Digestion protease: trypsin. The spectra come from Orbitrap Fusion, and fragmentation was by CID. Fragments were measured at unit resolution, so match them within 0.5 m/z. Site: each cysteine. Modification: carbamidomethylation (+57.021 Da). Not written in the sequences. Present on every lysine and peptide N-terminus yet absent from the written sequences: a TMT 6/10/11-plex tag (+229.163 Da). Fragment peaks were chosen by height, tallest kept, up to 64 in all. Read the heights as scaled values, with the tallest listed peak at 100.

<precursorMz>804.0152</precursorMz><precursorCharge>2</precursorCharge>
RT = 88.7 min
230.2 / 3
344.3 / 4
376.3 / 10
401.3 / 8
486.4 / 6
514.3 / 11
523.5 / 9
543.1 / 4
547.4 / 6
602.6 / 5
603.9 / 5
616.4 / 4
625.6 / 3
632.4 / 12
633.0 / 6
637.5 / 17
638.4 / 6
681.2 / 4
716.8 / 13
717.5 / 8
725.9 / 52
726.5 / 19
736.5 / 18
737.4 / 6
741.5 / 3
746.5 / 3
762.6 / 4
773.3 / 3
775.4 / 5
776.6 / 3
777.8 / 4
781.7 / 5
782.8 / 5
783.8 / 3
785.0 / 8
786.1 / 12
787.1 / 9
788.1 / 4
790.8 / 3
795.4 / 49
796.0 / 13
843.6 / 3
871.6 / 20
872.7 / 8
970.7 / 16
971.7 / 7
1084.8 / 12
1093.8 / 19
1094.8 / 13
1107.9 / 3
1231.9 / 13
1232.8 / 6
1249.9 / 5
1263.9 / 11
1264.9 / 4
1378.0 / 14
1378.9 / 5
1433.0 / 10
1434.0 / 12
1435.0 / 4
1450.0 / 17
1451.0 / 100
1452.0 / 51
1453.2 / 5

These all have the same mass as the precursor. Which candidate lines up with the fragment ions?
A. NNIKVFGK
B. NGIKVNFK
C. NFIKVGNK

Answer B: NGIKVNFK. Matched b and y ion counts: 7 for A, 18 for B and 7 for C.

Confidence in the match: 0.99
Peaks accounted for:
376.3  y1 +K
523.5  y2 +F
637.5  y3 +N
736.5  y4 +V
1093.8  y5 +K
547.4  y5(2+)
1263.9  y7 +GI
632.4  y7(2+)
344.3  b1 +N
401.3  b2 +G
514.3  b3 +I
871.6  b4 +K
970.7  b5 +V
1084.8  b6 +N
1231.9  b7 +F
616.4  b7(2+)
486.4  a3
843.6  a4
795.4  p-18(2+)
638.4  y3 iso1
737.4  y4 iso1
872.7  b4 iso1
971.7  b5 iso1
1094.8  y5 iso1
1232.8  b7 iso1
1264.9  y7 iso1